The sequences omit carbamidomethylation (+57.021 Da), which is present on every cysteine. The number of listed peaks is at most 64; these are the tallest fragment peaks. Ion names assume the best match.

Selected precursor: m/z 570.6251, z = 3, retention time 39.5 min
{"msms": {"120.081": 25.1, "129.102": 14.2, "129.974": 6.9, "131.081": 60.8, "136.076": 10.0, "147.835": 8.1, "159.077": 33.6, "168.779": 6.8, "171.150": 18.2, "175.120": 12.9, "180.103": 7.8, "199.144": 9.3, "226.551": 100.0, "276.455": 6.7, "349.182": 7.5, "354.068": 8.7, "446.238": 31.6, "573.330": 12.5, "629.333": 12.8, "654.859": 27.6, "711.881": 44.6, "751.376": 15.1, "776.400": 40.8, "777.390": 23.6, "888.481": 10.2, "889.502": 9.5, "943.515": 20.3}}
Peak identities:
  120.081 imm F
  131.081 a2
  136.076 imm Y
  159.077 b2
  171.150 VV-CO internal
  175.120 y1
  199.144 VV internal
  349.182 y3
  446.238 y4
  573.330 y10²⁺
  654.859 y11²⁺
  711.881 y12²⁺
  776.400 y13²⁺
Best match: SAENYTRPVVFPSSR [0.99]
Modifications: none
Theoretical neutral mass: 1708.8533 Da
Precursor error: +0.1 ppm
Matched intensity: 57%
Protein: NAD(P)-binding domain-containing protein (FOMPIDRAFT_1133771, S8EYY6)
Observed mass: 1708.853 Da
Stretches of unproven order: S1-A2, T6-F11

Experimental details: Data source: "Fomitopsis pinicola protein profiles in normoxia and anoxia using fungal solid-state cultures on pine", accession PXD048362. This sample is of Fomitopsis pinicola origin. The protein sample was treated with trypsin for digestion. Instrument: Orbitrap Exploris 480.